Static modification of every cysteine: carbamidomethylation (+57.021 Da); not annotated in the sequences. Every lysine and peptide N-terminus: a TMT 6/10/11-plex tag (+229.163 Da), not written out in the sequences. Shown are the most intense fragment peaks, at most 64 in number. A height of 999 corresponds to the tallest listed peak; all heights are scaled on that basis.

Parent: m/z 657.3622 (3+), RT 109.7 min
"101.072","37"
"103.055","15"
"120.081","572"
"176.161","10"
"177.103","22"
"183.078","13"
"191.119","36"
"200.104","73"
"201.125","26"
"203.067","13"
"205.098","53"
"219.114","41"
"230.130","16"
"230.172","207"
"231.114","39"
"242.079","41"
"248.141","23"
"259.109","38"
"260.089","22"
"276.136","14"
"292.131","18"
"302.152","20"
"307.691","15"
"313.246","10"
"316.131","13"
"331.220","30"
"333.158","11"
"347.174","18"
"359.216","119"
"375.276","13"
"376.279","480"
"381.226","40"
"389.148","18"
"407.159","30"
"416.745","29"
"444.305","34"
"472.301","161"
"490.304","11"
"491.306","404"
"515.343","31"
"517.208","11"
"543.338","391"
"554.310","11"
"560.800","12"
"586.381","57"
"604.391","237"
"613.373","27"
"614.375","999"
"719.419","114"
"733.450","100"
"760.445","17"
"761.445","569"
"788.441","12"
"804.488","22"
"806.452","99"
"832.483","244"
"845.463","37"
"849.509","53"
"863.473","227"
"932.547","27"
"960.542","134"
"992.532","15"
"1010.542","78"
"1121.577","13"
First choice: ELAAFAQFGSDLDK
Confidence: 99%
Formula: C84[13C]8H142N18[15N]2O27
Calculated mass: 1969.0562 Da
Bonds covered: 13 of 13
Neutral mass: 1969.065 Da
Assignments: {"376.279": "y1", "491.306": "y2", "604.391": "y3", "719.419": "y4", "806.452": "y5", "863.473": "y6", "1010.542": "y7", "359.216": "b1", "472.301": "b2", "543.338": "b3", "614.375": "b4", "761.445": "b5", "832.483": "b6", "960.542": "b7", "586.381": "y3-H2O", "788.441": "y5-H2O", "845.463": "y6-H2O", "992.532": "y7-H2O", "1121.577": "y8-NH3", "560.800": "y8-H2O²⁺", "331.220": "a1", "444.305": "a2", "515.343": "a3", "733.450": "a5", "804.488": "a6", "932.547": "a7", "177.103": "FG-CO internal", "191.119": "AF-CO internal", "200.104": "AQ internal", "203.067": "SD internal", "205.098": "FG internal", "219.114": "AF internal", "242.079": "GSD-H2O internal", "248.141": "QF-CO internal", "260.089": "GSD internal", "276.136": "QF internal", "292.131": "FGS internal", "333.158": "QFG internal", "347.174": "FAQ internal", "407.159": "FGSD internal", "101.072": "Q immonium", "120.081": "F immonium", "230.172": "whole tag"}

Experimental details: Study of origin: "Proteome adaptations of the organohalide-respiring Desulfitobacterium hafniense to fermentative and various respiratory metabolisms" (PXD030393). The biological source of the sample is Desulfitobacterium hafniense DCB-2. Experimental condition: strain: DCB-2; material: cells; extract: OFF-Gel peptide fraction; fraction: 01. The digesting enzyme was trypsin. MS/MS on Orbitrap Fusion Lumos, fragmentation by HCD.